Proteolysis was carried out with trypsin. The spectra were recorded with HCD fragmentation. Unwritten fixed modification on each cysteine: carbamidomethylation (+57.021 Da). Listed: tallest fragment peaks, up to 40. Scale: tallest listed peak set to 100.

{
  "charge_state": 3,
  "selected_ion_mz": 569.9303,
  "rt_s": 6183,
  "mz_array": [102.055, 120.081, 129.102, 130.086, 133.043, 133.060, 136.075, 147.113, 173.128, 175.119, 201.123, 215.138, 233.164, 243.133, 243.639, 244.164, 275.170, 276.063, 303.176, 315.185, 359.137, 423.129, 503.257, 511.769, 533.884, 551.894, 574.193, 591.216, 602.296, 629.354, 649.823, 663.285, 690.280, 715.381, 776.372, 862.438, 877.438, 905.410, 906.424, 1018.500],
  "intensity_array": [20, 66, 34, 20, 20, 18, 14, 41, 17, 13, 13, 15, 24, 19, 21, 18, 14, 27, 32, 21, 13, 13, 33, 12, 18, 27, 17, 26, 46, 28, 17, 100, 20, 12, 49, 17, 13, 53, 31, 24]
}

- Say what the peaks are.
  102.055 immonium E, 133.043 immonium C(cam), 175.119 y1, 303.176 y2, 503.257 y4, 574.193 b5-NH3, 591.216 b5, 663.285 y5, 690.280 b6, 776.372 y6, 905.410 y7, 1018.500 y8

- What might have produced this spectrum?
  #1 QTSNCVLEICAEQR (confidence 0.99)

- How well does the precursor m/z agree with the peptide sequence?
  The error is -1.5 ppm, given a calculated m/z of 569.9311.